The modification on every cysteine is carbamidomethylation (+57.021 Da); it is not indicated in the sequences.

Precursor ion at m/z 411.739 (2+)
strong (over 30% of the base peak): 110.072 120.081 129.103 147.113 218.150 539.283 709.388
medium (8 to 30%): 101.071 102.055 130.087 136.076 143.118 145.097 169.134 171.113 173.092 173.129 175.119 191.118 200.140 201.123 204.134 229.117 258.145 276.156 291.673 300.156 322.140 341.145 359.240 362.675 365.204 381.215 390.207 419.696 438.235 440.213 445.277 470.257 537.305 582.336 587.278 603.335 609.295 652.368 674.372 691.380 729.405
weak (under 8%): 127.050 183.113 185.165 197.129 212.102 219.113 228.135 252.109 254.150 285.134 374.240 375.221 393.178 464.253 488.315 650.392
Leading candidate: LGLTGYAK (99%)
Modified residues: none
Elemental formula: C38H63N9O11
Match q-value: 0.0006
Protein match: Acylphosphatase (acyP, Q9KSA4)
Residues the ladder does not order: none
Ion assignments: 129.103 = y1-H2O | 130.087 = y1-NH3 | 136.076 = imm Y | 143.118 = a2 | 147.113 = y1 | 171.113 = b2 | 200.140 = y2-H2O | 201.123 = y2-NH3 | 218.150 = y2 | 322.140 = TGY internal | 381.215 = y3 | 393.178 = TGYA internal | 438.235 = y4 | 539.283 = y5 | 652.368 = y6 | 691.380 = y7-H2O | 709.388 = y7

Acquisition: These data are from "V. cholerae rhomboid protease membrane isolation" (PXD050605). Sampled organism(s): Vibrio cholerae O1 biovar El Tor str. N16961. Experimental condition: strain: N16961; material: membrane fraction; fraction: gel band 10. enzyme=trypsin. For these measurements the instrument was Orbitrap Fusion Lumos.